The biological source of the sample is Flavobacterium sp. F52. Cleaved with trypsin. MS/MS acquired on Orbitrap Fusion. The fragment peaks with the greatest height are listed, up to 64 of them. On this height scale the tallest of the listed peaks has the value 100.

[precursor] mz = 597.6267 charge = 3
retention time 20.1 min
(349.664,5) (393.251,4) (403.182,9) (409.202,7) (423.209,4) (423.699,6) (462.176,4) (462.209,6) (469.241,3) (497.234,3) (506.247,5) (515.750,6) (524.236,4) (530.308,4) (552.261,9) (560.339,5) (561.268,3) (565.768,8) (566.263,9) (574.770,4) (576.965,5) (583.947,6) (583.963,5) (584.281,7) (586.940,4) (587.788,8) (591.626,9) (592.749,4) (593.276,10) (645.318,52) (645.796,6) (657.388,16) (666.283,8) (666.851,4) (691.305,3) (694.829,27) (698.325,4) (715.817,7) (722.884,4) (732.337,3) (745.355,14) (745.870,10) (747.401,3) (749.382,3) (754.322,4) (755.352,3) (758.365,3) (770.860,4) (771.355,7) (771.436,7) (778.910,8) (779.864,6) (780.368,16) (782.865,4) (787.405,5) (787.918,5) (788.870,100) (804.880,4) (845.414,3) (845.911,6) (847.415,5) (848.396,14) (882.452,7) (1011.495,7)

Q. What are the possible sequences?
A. TISTVDYESHQHFVK 0.99

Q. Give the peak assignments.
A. [(393.251, "y3"), (403.182, "internal HQH"), (506.247, "y8++"), (530.308, "y4"), (587.788, "y9++"), (591.626, "precursor-H2O+++"), (691.305, "b12-NH3++"), (694.829, "y11++"), (745.355, "y12++"), (779.864, "y13-H2O++"), (780.368, "b7"), (788.870, "y13++"), (845.414, "y14++"), (845.911, "y14++ 13C"), (882.452, "y7"), (1011.495, "y8")]

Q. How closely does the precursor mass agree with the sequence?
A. Since the calculated m/z is 597.6284, the error works out to -2.9 ppm.

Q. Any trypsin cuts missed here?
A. Zero.